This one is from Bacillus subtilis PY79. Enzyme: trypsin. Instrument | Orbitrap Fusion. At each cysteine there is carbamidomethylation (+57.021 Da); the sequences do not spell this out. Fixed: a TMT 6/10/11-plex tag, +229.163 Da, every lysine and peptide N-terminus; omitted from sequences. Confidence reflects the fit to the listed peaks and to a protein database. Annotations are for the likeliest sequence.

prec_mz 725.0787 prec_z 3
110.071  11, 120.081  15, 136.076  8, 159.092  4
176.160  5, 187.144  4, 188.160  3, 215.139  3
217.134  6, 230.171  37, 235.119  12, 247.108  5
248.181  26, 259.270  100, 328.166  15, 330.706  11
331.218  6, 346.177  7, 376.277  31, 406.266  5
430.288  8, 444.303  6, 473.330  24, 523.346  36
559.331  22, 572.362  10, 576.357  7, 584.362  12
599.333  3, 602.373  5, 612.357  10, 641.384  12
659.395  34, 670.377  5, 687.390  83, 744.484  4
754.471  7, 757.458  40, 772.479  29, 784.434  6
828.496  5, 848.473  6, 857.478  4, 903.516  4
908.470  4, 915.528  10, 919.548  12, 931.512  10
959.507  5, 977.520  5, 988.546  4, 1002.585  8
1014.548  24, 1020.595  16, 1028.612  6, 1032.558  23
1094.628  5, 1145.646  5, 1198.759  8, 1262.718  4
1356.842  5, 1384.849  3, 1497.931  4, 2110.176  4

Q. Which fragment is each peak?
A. 376.277 -> y1, 523.346 -> y2, 330.706 -> y3++, 757.458 -> y4, 828.496 -> y5, 915.528 -> y6, 1028.612 -> y7, 331.218 -> b1, 430.288 -> b2, 559.331 -> b3, 687.390 -> b4, 931.512 -> b6, 1032.558 -> b7, 1145.646 -> b8, 1014.548 -> b7-H2O, 659.395 -> a4, 903.516 -> a6, 187.144 -> internal-TI-CO, 215.139 -> internal-TI, 235.119 -> internal-PH, 328.166 -> internal-PFT-H2O, 346.177 -> internal-PFT, 110.071 -> imm H, 120.081 -> imm F, 230.171 -> cleaved tag

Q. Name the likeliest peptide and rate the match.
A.
  TVEQPFTILSAPHFK | highly likely

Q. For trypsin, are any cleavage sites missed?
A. It has none.